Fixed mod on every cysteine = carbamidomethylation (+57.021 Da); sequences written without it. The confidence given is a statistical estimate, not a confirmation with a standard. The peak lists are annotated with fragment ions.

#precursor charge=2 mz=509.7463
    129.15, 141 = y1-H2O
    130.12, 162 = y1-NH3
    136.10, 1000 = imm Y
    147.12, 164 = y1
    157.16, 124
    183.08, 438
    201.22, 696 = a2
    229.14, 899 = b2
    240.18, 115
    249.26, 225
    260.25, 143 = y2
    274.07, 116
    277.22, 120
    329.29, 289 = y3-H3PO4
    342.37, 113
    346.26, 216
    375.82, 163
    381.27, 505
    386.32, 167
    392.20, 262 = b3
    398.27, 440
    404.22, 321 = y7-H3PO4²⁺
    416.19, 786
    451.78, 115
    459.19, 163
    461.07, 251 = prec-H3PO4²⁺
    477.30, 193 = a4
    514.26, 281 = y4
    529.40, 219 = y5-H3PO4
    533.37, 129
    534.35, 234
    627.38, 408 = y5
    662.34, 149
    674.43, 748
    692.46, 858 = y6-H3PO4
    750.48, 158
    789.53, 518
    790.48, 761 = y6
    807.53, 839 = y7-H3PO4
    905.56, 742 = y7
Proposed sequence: LDYLSS[Phospho]LK (highly likely); else LDYLS[Phospho]SLK (less likely)
PTMs: phosphorylation on S6 | Molecular formula: C43H72N9O17P | Source protein: Amino acid transporter heavy chain SLC3A2 (SLC3A2, P08195) | Location: 248-255 | Organism: Homo sapiens | Precursor neutral mass: 1017.478 Da

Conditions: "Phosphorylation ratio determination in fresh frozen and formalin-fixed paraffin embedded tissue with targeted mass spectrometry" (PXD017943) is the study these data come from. The specimen is from Homo sapiens. MS instrument: Orbitrap Fusion Lumos. Fragment m/z values are accurate only to about 0.5.